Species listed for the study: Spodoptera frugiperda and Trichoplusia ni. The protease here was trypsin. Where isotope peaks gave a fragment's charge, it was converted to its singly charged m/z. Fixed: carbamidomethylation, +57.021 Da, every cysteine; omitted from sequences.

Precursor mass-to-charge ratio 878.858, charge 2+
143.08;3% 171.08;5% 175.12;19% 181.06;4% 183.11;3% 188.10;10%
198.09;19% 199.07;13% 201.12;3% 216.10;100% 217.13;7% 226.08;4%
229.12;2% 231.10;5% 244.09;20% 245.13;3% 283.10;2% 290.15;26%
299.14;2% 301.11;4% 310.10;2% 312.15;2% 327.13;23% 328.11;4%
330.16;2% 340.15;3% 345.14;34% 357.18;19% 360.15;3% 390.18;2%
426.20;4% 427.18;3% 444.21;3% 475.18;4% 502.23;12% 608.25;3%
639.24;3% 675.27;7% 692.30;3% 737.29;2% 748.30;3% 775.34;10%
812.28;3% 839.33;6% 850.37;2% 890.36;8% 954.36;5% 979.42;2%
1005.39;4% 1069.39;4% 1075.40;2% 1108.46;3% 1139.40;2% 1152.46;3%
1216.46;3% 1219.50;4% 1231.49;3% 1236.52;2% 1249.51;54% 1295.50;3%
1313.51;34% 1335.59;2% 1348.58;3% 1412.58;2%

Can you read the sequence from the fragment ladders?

The 2+ precursor ion, m/z 878.858, has neutral mass 1755.701 Da.

y series, read from the C-terminus, beginning at water plus a proton (19.018):
y1 175.12: +156.10 = R
y2 290.15: +115.03 = D
y4 502.23: +212.08 = tentatively D + P, order unknown
y5 692.30: +190.07 = W(+3.99)
y6 839.33: +147.03 = M(+15.99)
y7 954.36: +115.03 = D
y8 1069.39: +115.03 = D
y9 1216.46: +147.07 = F
y10 1313.51: +97.05 = P
y11 1412.58: +99.07 = V
Taking the last y ion from MH+ leaves 344.13 = an unassigned stretch

b-ion ladder, read starting at the N-terminus, from a single proton (1.007):
b2 216.10: +215.09 = tentatively N + T, or Q + S, order unknown
b3 345.14: +129.04 = E
b4 444.21: +99.07 = V

So far the sequence reads [gap 215.09]EVPFDDM(ox)W(kyn)[gap 212.08]DR, with masses in place of the unread parts.

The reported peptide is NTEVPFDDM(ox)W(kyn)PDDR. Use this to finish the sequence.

215.09 Da is NT, whose residues add up to 215.091.
212.08 Da is PD, whose residues add up to 212.080.
The peptide's calculated mass is 1755.705 Da.

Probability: 90%
Explained peaks: y1 = 175.12, y2 = 290.15, y4 = 502.23, y5 = 692.30, y6 = 839.33, y7 = 954.36, y8 = 1069.39, y9 = 1216.46, y10 = 1313.51, y11 = 1412.58, b2 = 216.10, b3 = 345.14, b4 = 444.21, y5-NH3 = 675.27, y6-CH4SO = 775.34, y7-CH4SO = 890.36, y8-CH4SO = 1005.39, y9-CH4SO = 1152.46, y10-CH4SO = 1249.51, y10-H2O = 1295.50, y11-CH4SO = 1348.58, b2-H2O = 198.09, b2-NH3 = 199.07, b3-H2O = 327.13, b3-NH3 = 328.11, b4-H2O = 426.20, b4-NH3 = 427.18, a2 = 188.10, int EV-CO = 201.12, int PF-CO = 217.13, int EV = 229.12, int TE = 231.10, int PF = 245.13, int TEV-H2O = 312.15, int TEV = 330.16, int PFD = 360.15, int PFDD = 475.18